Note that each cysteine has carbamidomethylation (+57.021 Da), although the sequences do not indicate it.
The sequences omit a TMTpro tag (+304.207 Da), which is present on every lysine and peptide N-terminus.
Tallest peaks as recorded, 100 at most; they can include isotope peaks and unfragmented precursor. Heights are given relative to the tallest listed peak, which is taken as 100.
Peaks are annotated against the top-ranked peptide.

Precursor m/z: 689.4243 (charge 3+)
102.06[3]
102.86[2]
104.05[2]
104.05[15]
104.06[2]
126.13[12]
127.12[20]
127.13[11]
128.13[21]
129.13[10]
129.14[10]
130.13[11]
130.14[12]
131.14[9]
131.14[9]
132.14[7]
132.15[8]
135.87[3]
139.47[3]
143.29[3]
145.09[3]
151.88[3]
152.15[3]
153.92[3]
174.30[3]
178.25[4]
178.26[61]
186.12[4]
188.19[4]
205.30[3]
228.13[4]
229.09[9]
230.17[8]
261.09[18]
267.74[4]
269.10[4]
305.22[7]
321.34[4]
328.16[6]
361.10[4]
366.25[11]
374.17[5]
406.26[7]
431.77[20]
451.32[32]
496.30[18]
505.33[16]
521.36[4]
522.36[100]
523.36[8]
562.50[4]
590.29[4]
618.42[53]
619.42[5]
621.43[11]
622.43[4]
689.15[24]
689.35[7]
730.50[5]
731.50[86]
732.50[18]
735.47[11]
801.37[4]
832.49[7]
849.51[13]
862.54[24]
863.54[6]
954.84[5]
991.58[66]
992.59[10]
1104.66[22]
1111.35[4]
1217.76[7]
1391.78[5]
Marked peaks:
451.32,y1
522.36,y2
621.43,y3
735.47,y4
849.51,y5
406.26,b1
505.33,b2
618.42,b3
731.50,b4
862.54,b5
991.58,b6
1104.66,b7
1217.76,b8
832.49,y5-NH3
228.13,int(IN)
229.09,int(NN)
261.09,int(ME)
328.16,int(NNV)
374.17,int(IME)
102.06,imm. E
104.05,imm. M
305.22,cleaved tag
126.13,reporter
127.12,reporter
127.13,reporter
128.13,reporter
129.13,reporter
129.14,reporter
130.13,reporter
130.14,reporter
131.14,reporter
131.14,reporter
132.14,reporter
132.15,reporter
523.36,y2 M+1
619.42,b3 M+1
622.43,y3 M+1
732.50,b4 M+1
863.54,b5 M+1
992.59,b6 M+1
Match: TVLIMELINNVAK
Probability correct: 0.99
Other candidates: n/a
Mods: only the fixed ones | Chemical formula: C81[13C]14H166N18[15N]4O25S | Monoisotopic mass: 2065.2466 Da | Matched intensity: 74% | Bond coverage: 12 of 12 | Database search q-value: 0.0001 | From protein: ATP synthase F(1) complex catalytic subunit beta, mitochondrial (Atp5f1b, P56480) | Position in protein: 213-225 | Precursor neutral mass: 2065.251 Da

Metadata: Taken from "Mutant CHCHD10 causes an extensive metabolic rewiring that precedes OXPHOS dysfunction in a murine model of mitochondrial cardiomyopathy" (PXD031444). The sample was obtained from Mus musculus. Conditions of this sample: material: heart. Cleaved with trypsin. Fragmentation by HCD; spectra measured on Orbitrap Fusion Lumos.